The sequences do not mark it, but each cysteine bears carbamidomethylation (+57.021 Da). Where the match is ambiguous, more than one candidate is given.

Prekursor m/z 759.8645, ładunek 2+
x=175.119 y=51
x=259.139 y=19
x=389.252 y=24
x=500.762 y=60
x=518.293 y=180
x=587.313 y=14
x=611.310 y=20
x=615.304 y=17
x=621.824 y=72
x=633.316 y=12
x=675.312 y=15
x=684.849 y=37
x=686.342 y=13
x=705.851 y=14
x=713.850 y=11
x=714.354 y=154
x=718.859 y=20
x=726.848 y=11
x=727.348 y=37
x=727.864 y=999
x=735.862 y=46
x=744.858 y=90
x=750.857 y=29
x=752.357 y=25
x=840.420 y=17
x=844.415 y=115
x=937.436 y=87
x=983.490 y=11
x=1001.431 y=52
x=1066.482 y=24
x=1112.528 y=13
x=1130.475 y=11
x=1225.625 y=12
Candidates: {"M(ox)ELERPGGN(deam)EITR": "high"}
Chemical formula: C61H103N19O24S; Monoisotopic mass: 1517.7144 Da; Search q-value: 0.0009; Protein's organism: Homo sapiens; Neutral mass: 1517.714 Da; Order taken from the database: L3-E4, P6-G8, I11-T12
Peak labels: 175.119 (y1); 259.139 (y2-NH3); 389.252 (y3); 500.762 (y9++); 518.293 (y4); 611.310 (b5-CH4SO); 615.304 (y5-H2O); 621.824 (y11++); 633.316 (y5); 675.312 (b5); 686.342 (y12++); 727.864 (prec-CH4SO++); 750.857 (prec-H2O++); 844.415 (y8); 937.436 (b9-CH4SO); 983.490 (y9-NH3); 1001.431 (b9); 1066.482 (b10-CH4SO); 1112.528 (y10-NH3); 1130.475 (b10); 1225.625 (y11-NH3)

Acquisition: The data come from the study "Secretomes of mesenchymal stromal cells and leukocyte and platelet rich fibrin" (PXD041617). Derived from Homo sapiens. The sample: material: L-PRF conditioned medium; extract: conditioned medium, 3 kDa ultrafiltration. Digest: trypsin. Spectra from LTQ Orbitrap Elite, fragmentation method HCD.